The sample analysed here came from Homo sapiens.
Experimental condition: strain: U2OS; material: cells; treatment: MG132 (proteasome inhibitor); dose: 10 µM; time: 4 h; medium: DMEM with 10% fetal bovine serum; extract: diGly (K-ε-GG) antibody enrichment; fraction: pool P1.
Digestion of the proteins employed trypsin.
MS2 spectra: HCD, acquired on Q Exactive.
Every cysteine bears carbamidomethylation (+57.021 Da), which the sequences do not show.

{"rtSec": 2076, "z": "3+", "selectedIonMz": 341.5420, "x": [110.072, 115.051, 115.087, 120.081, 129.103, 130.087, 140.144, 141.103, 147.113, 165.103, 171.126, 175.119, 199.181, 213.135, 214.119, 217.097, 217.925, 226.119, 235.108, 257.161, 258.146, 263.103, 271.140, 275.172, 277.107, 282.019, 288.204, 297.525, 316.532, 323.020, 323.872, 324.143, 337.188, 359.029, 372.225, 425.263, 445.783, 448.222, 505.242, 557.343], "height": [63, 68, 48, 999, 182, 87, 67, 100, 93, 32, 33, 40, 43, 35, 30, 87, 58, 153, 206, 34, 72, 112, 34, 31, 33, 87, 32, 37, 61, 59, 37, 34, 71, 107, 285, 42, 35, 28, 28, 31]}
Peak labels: 175.119 (y1), 288.204 (y2), 425.263 (y3), 213.135 (y3^2+), 110.072 (H immonium)
Call: EK(+114.04)LLHLR
ID confidence: low, 50%
Lower-ranked matches: GVEAKLHLR - very low, 35%
Another sequence also explains some of the peaks.
Measured neutral mass: 1021.604 Da